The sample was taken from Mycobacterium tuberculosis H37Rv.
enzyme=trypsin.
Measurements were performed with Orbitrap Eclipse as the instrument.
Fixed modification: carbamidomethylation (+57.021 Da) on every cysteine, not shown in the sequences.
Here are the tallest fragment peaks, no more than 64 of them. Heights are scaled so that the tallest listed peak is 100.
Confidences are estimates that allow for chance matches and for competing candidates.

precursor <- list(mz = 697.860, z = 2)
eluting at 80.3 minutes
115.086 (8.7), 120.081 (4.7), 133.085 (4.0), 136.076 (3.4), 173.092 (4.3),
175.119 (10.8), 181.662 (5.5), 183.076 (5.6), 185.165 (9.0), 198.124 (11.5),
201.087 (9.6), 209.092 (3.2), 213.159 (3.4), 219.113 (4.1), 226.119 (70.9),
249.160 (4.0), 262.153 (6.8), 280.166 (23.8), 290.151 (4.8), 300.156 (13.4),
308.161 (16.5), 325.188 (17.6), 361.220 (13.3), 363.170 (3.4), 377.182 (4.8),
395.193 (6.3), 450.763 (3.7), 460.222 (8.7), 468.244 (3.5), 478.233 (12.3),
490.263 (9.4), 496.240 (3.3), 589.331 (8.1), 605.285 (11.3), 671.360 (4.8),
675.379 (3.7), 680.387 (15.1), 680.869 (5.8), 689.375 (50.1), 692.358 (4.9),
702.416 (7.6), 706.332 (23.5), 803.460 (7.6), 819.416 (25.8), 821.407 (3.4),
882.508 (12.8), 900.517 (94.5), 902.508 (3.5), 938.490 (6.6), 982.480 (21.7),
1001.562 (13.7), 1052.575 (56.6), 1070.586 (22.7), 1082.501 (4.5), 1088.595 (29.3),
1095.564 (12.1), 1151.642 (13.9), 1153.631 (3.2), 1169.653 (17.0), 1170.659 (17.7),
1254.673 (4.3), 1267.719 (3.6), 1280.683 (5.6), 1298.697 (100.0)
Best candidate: EAVLYLTGMNQR (high, 99%)
Modified residues: none | Chemical formula: C60H99N17O19S | Cleavages seen: 7 of 11 | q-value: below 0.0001 | Protein match: Probable soluble pyridine nucleotide transhydrogenase (sthA, P9WHH5) | Protein positions: 55-66 | Organism: Mycobacterium tuberculosis | Observed mass: 1393.705 Da
Peaks accounted for:
175.12: y1
605.29: y5
706.33: y6
819.42: y7
982.48: y8
1095.56: y9
201.09: b2
300.16: b3
183.08: b2-18
173.09: a2
136.08: imm Y